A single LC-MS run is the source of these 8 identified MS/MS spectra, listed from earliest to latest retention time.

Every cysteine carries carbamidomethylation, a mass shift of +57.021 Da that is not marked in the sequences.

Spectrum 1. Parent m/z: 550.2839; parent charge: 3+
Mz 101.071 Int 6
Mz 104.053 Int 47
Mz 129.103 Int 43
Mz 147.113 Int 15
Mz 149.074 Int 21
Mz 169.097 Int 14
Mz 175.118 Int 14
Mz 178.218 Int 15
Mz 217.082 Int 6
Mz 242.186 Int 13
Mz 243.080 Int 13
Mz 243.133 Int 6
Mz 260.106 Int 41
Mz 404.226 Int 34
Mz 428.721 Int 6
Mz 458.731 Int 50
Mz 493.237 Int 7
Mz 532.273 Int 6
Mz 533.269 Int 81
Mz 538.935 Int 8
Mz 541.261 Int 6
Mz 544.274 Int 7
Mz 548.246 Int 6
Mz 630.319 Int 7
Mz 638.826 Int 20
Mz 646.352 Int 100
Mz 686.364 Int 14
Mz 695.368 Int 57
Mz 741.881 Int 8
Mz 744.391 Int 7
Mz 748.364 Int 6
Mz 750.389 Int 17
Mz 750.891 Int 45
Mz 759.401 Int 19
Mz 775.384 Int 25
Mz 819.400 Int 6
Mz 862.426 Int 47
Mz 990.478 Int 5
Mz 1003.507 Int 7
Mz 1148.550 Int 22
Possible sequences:
- MQLKSAQSELEQTR [99%]
Explained intensity: 76%
Backbone bonds with an ion: 11 of 13
Precursor neutral mass: 1647.830 Da
Annotation: immonium Q at 101.071, immonium M at 104.053, y1 at 175.118, int SE at 217.082, int LK at 242.186, b2-NH3 at 243.080, int EL at 243.133, b2 at 260.106, y3 at 404.226, b8-H2O++ at 428.721, b9-H2O++ at 493.237, y4 at 533.269, precursor-H2O+++ at 544.274, y11-NH3++ at 630.319, y11++ at 638.826, y5 at 646.352, y12-H2O++ at 686.364, y12++ at 695.368, y13-H2O++ at 750.389, y13-NH3++ at 750.891, y13++ at 759.401, y6 at 775.384, y7 at 862.426, y8 at 990.478, b9 at 1003.507, y10 at 1148.550

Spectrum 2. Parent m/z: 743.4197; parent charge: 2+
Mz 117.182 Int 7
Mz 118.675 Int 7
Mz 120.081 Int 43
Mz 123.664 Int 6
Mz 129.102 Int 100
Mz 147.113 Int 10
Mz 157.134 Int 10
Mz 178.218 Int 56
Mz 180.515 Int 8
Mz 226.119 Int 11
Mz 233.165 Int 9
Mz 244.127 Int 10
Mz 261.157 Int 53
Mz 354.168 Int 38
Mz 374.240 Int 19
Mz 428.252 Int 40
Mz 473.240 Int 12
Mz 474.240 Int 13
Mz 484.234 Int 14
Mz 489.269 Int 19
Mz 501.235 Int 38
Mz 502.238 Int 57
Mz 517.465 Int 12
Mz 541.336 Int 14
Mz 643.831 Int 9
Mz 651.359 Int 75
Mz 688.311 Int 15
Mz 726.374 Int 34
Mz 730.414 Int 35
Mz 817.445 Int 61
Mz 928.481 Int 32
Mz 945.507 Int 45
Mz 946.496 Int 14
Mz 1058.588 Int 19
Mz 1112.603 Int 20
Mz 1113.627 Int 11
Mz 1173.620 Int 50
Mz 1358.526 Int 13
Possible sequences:
- ALKDIQSGALDINK [99%]
Explained intensity: 59%
Backbone bonds with an ion: 10 of 13
Precursor neutral mass: 1484.825 Da
Annotation: y1-H2O at 129.102, y1 at 147.113, a2 at 157.134, y2-NH3 at 244.127, y2 at 261.157, y3 at 374.240, b4 at 428.252, y4 at 489.269, b5 at 541.336, y12++ at 651.359, y7 at 730.414, y8 at 817.445, y9-NH3 at 928.481, y9 at 945.507, y10 at 1058.588, b11 at 1112.603, y11 at 1173.620

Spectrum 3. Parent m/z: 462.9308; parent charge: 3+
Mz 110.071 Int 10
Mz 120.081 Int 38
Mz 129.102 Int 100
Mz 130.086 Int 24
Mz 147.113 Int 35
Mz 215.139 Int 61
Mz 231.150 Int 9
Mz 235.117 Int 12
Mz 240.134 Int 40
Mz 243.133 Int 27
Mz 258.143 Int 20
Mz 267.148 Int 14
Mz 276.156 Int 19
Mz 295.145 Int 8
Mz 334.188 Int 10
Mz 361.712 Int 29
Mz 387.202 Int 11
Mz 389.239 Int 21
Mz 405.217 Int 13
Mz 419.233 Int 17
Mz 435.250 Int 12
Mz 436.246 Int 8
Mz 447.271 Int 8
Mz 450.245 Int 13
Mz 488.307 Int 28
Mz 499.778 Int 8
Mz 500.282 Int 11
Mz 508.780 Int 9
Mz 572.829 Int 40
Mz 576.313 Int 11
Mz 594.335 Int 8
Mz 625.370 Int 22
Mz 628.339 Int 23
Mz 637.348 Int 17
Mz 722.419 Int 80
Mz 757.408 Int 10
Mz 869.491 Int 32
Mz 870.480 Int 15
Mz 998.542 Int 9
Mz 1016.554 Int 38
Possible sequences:
- IEKFFPHVLEK [99%]
Explained intensity: 86%
Backbone bonds with an ion: 10 of 10
Precursor neutral mass: 1385.771 Da
Annotation: immonium H at 110.071, immonium F at 120.081, y1-H2O at 129.102, y1-NH3 at 130.086, y1 at 147.113, a2 at 215.139, int PH at 235.117, b2 at 243.133, y2-H2O at 258.143, int FF-CO at 267.148, y2 at 276.156, int FF at 295.145, int PHV at 334.188, y6++ at 361.712, y3 at 389.239, y7++ at 435.250, int PHVL at 447.271, b7++ at 450.245, y4 at 488.307, b8++ at 499.778, b4-H2O at 500.282, y8++ at 508.780, y9++ at 572.829, int PHVLE at 576.313, y5 at 625.370, y10-H2O++ at 628.339, y10++ at 637.348, y6 at 722.419, y7 at 869.491, b8 at 998.542, y8 at 1016.554

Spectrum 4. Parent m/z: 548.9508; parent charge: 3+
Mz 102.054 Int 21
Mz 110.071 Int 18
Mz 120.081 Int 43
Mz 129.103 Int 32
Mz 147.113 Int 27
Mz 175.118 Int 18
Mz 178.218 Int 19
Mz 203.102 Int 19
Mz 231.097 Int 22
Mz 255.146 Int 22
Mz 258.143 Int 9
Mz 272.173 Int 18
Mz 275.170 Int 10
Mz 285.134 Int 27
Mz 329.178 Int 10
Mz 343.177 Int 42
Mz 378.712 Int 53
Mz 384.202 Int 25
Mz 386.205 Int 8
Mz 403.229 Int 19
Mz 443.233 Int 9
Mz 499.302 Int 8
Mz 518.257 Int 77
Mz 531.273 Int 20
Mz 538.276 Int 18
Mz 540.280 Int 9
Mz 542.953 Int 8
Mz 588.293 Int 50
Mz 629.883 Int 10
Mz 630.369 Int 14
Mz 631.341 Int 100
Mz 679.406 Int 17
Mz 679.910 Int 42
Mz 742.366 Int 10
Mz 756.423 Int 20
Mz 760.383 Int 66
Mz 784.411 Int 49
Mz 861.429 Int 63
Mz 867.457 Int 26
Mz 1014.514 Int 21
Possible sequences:
- FVHFGPVTELDQQK [99%]
Explained intensity: 77%
Backbone bonds with an ion: 11 of 13
Precursor neutral mass: 1643.831 Da
Annotation: immonium E at 102.054, immonium H at 110.071, immonium F at 120.081, y1-H2O at 129.103, y1 at 147.113, int TE-CO at 203.102, int TE at 231.097, y2-NH3 at 258.143, y2 at 275.170, int HF at 285.134, b6++ at 343.177, b3 at 384.202, y3-NH3 at 386.205, y3 at 403.229, b8++ at 443.233, y4 at 518.257, b4 at 531.273, precursor-H2O+++ at 542.953, b5 at 588.293, y5 at 631.341, y6-H2O at 742.366, a7 at 756.423, y6 at 760.383, b7 at 784.411, y7 at 861.429, b8-H2O at 867.457, b9 at 1014.514

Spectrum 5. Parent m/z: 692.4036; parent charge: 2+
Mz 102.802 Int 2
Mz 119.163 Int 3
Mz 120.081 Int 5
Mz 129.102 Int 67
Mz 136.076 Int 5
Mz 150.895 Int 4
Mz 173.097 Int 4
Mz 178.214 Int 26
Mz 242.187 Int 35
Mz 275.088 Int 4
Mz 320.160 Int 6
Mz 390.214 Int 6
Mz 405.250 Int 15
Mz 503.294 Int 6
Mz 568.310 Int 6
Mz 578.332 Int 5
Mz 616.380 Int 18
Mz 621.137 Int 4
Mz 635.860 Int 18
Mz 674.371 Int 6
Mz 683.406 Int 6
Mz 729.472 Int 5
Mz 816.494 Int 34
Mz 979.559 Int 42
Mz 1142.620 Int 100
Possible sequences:
- LKYYSIILQSR [99%]
Explained intensity: 67%
Backbone bonds with an ion: 7 of 10
Precursor neutral mass: 1382.793 Da
Annotation: immonium Y at 136.076, b2 at 242.187, y3 at 390.214, b3 at 405.250, y4 at 503.294, b4 at 568.310, y5 at 616.380, y10++ at 635.860, precursor-H2O++ at 683.406, y7 at 816.494, y8 at 979.559, y9 at 1142.620

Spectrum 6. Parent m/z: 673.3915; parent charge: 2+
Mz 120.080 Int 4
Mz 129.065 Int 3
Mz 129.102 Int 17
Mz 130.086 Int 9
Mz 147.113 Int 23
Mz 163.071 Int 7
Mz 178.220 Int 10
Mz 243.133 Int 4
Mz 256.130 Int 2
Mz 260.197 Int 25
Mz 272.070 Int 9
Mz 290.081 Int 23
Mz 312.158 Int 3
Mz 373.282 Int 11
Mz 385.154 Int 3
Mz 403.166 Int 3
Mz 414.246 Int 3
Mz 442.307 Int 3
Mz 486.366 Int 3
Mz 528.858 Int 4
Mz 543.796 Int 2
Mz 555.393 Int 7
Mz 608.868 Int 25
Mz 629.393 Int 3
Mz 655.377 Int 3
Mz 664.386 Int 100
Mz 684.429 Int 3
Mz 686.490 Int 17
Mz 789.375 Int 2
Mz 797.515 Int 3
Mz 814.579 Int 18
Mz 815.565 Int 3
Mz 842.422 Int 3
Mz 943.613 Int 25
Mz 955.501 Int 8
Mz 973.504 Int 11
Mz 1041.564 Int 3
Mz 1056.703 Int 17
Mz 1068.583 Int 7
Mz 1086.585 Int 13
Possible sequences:
- ECIEKSLLLLK [99%]
Explained intensity: 86%
Backbone bonds with an ion: 9 of 10
Precursor neutral mass: 1344.768 Da
Annotation: y1-H2O at 129.102, y1-NH3 at 130.086, y1 at 147.113, int IE at 243.133, y2 at 260.197, b2-H2O at 272.070, b2 at 290.081, y3 at 373.282, b3-H2O at 385.154, b3 at 403.166, y4 at 486.366, y9++ at 528.858, b9++ at 543.796, y10++ at 608.868, precursor-H2O++ at 664.386, y6 at 686.490, y7 at 814.579, b7-H2O at 842.422, y8 at 943.613, b8-H2O at 955.501, b8 at 973.504, y9 at 1056.703, b9-H2O at 1068.583, b9 at 1086.585

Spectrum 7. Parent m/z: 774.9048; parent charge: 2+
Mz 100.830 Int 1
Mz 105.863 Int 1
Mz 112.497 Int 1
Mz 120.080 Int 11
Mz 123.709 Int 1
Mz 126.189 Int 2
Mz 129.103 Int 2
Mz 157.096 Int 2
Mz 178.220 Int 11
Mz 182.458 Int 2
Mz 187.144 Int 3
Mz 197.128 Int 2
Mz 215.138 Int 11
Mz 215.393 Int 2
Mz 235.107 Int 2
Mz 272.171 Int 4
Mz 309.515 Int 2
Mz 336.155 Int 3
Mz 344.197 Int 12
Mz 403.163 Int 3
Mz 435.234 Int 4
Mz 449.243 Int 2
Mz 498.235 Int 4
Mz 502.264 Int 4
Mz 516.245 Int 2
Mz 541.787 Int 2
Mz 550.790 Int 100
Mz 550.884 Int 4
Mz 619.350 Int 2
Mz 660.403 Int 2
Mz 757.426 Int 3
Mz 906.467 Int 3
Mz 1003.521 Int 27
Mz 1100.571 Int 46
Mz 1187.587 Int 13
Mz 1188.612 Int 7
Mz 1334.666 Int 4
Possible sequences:
- LTFSPPGTEAIYPR [99%]
Explained intensity: 83%
Backbone bonds with an ion: 8 of 13
Precursor neutral mass: 1547.795 Da
Annotation: immonium F at 120.080, a2 at 187.144, b2-H2O at 197.128, b2 at 215.138, int FS at 235.107, y2 at 272.171, int TFS at 336.155, b3-H2O at 344.197, y3 at 435.234, b4 at 449.243, y9++ at 502.264, y10-H2O++ at 541.787, y10++ at 550.790, y5 at 619.350, y8 at 906.467, y9 at 1003.521, y10 at 1100.571, y11 at 1187.587, y12 at 1334.666

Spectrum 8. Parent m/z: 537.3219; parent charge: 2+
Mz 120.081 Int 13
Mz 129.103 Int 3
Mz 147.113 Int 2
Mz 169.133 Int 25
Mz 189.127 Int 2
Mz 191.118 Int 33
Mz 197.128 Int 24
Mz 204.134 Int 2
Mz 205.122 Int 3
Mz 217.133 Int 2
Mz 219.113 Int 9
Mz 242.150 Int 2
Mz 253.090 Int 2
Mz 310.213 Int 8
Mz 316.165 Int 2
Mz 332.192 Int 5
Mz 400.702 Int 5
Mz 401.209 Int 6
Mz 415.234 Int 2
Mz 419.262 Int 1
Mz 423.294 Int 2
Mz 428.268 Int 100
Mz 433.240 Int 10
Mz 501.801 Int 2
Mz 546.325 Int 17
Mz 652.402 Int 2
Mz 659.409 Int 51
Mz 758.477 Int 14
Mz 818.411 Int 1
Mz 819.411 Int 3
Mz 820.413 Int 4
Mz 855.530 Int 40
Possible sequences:
- AFPVLLTGAGK [99%]
Explained intensity: 92%
Backbone bonds with an ion: 9 of 10
Precursor neutral mass: 1072.629 Da
Annotation: immonium F at 120.081, y1-H2O at 129.103, y1 at 147.113, int PV-CO at 169.133, a2 at 191.118, int PV at 197.128, y2 at 204.134, b2 at 219.113, int PVL at 310.213, b3 at 316.165, y4 at 332.192, b4 at 415.234, y9-H2O++ at 419.262, int PVLL at 423.294, y9++ at 428.268, y5 at 433.240, y10++ at 501.801, y6 at 546.325, y7 at 659.409, y8 at 758.477, y9 at 855.530

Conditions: Recorded for this sample: run type: standard; material: synthetic tryptic peptide pool. Fragment spectra were generated by HCD and measured on Orbitrap Fusion ETD. Material: synthetic peptides.